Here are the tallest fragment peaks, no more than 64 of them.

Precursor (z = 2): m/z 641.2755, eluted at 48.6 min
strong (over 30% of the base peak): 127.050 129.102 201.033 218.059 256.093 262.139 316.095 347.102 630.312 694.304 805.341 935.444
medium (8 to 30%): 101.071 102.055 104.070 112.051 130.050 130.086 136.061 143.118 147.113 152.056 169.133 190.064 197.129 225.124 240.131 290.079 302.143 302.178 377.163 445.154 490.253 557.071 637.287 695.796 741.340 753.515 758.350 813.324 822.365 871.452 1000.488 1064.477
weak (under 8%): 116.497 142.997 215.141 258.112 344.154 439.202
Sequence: GC(+57.02)EIQGM(+15.99)LDDK [very strong]
Formula: C50H84N14O21S2 | Mass error: -1.0 ppm | Explained intensity: 59% | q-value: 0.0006 | Protein match: RNA helicase aquarius (AQR, O60306) | Location: 594-604 | Species: Homo sapiens | Neutral mass: 1280.536 Da | Order not fixed by the main ion series: G1-C2
Fragment assignments:
  147.11 y1
  262.14 y2
  377.16 y3
  490.25 y4
  637.29 y5
  694.30 y6
  822.37 y7
  935.44 y8
  1064.48 y9
  218.06 b2
  347.10 b3
  129.10 y1-H2O
  130.09 y1-NH3
  630.31 y6-CH4SO
  805.34 y7-NH3
  871.45 y8-CH4SO
  1000.49 y9-CH4SO
  190.06 a2
  290.08 internal C(+57.02)E
  101.07 Q immonium
  102.06 E immonium

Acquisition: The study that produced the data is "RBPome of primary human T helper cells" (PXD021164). Species of origin: Homo sapiens. Sample details: material: induced regulatory CD4+ T cells; treatment: UV crosslinking; extract: oligo-dT RNA interactome capture eluate, RNase treated. Digestion was done with trypsin. The peptide ions were fragmented by HCD; the mass spectrometer was Q Exactive HF.